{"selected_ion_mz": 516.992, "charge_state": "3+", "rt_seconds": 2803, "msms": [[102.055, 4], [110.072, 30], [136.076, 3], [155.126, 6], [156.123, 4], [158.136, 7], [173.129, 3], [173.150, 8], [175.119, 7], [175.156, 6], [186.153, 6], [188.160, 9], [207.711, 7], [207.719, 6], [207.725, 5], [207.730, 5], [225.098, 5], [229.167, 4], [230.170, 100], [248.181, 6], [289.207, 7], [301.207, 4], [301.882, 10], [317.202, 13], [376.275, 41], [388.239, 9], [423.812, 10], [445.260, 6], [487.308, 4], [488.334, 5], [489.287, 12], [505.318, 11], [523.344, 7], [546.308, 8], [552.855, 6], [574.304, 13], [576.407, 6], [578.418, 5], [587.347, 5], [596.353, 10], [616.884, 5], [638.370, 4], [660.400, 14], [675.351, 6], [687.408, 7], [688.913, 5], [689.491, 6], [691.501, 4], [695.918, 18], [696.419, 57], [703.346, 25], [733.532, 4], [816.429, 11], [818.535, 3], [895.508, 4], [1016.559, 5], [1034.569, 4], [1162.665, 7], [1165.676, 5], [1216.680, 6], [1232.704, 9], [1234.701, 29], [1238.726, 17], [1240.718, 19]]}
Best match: (tmt)-SQEEIK(tmt)K(tmt)
Probability correct: 0.50
Not ruled out: (tmt)-SQEELK(tmt)K(tmt) (prob. 0.50)
Precursor neutral mass: 1547.954 Da
Ions assigned (top candidate): {"intact tag": 230.170, "y1": 376.275, "b4": 703.346, "b3": 574.304, "b1": 317.202, "b5": 816.429, "y3 2+": 423.812, "a3": 546.308, "a1": 289.207, "a4": 675.351, "b2": 445.260, "y5 2+": 552.855, "y6 2+": 616.884, "b6 2+": 587.347, "y4 2+": 488.334, "Imm-E": 102.055, "y2": 733.532}

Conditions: Derived from Mus musculus. Hearts lysed with or without subcellular fractionation, reduced (TCEP), alkylated (CAM), methanol/chloroform precipitated, trypsin digested, TMT 10-plex labelled (adult) or label-free (e9.5), StageTip or high-pH reversed-phase fractionated into 10 fractions, LC-MS/MS on Q Exactive HF. Sample conditions: material: heart; mixed conditions: sexes and strains or genotypes in one TMT set; fraction: 3. The proteins were cleaved with trypsin. Instrument = Q Exactive HF; fragmentation = HCD.